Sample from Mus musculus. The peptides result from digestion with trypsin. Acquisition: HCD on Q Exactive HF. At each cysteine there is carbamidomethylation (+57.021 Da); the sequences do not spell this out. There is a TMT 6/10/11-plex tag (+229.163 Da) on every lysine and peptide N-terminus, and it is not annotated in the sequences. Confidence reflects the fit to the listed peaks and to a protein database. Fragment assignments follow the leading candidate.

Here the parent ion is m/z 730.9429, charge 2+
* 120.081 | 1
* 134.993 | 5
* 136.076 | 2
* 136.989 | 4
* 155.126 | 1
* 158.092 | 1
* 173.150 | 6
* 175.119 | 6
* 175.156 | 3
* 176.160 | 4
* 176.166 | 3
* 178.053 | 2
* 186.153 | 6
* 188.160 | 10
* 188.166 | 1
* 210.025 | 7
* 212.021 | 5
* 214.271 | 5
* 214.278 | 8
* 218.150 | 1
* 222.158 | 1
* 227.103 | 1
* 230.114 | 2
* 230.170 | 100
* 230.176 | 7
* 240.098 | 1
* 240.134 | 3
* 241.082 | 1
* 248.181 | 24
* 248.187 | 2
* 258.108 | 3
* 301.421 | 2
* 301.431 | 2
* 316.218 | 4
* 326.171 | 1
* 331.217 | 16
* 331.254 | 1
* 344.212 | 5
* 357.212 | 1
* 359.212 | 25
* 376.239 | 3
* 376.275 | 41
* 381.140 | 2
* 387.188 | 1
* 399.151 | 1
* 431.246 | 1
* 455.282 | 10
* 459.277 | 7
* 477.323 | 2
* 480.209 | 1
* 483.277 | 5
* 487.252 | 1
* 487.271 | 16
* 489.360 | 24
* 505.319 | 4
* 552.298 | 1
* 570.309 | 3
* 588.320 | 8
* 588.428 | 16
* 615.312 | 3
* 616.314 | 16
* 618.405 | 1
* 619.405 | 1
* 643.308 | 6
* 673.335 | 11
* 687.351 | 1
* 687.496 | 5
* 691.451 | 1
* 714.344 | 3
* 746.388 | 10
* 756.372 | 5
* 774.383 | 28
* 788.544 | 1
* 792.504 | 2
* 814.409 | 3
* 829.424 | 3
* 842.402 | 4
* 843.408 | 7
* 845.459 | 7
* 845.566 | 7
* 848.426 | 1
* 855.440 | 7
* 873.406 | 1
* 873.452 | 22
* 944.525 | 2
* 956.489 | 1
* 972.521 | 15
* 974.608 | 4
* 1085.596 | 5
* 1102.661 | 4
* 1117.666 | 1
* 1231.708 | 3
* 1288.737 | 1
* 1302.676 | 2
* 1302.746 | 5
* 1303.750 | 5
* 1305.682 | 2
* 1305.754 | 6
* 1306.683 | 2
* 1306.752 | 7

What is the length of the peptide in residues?
9 amino acid residues.

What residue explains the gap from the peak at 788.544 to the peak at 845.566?
A difference of 57.022 is observed; it matches glycine (G), residue mass 57.021.

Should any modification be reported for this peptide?
Modifications to report: none.

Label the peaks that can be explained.
int QE-CO 230.114 | cleaved tag 230.170 | int QE-H2O 240.098 | int QE 258.108 | a1 331.217 | int GTVV 357.212 | b1 359.212 | y1 376.275 | int EGTV 387.188 | a2 459.277 | b2 487.271 | y2 489.360 | a3 588.320 | y3 588.428 | b3 616.314 | b4 673.335 | y4 687.496 | a5 746.388 | b5-H2O 756.372 | b5 774.383 | y5 788.544 | a6 845.459 | y6 845.566 | b6-H2O 855.440 | b6 873.452 | a7 944.525 | b7 972.521 | y7 974.608 | b8 1085.596 | y8 1102.661

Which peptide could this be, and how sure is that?
  EQEGTVVLK [secure, 99%]

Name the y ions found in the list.
y1, y2, y3, y4, y5, y6, y7 and y8.